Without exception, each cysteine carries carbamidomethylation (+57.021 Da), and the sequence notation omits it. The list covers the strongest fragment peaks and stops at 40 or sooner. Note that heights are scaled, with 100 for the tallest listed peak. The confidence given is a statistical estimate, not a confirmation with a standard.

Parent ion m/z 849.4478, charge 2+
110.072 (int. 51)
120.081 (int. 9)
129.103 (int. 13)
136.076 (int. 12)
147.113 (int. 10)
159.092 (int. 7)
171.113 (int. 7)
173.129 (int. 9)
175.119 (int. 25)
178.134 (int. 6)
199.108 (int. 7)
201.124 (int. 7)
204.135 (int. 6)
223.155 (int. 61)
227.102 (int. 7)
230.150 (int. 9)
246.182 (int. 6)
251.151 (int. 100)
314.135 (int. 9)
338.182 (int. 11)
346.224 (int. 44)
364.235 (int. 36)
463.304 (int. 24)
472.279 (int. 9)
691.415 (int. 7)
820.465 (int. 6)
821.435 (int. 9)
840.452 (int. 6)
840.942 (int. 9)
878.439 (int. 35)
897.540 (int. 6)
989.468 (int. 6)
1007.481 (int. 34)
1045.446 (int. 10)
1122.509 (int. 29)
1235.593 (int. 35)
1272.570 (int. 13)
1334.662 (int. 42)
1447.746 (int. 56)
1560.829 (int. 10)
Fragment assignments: 251.151 -> b2; 223.155 -> a2; 1447.746 -> y12; 110.072 -> imm(H); 346.224 -> b3-H2O; 1334.662 -> y11; 364.235 -> b3; 878.439 -> y7; 1235.593 -> y10; 1007.481 -> y8; 1122.509 -> y9; 175.119 -> y1; 463.304 -> b4; 136.076 -> imm(Y); 1560.829 -> y13; 840.942 -> precursor-NH3 2+; 171.113 -> internal PT-CO; 199.108 -> internal PT; 691.415 -> b6; 227.102 -> internal EP; 989.468 -> y8-H2O; 820.465 -> b7
Sequence: HLLVLDEPTNYLDR
ID confidence: 0.50
Not ruled out: HLIVLDEPTNYLDR (0.50)
Measured neutral mass: 1696.881 Da

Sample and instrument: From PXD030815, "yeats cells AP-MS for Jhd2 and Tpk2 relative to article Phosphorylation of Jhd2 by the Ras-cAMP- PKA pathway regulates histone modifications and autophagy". Species sampled: Saccharomyces cerevisiae. Sample conditions: material: affinity-purified protein complexes from cell lysate; medium: YPD rich medium; time: grown to OD600 1.0; extract: anti-FLAG or IgG bead affinity purification, on-bead trypsin digest. The protein sample was treated with trypsin for digestion. Data were collected with HCD fragmentation on Q Exactive HF.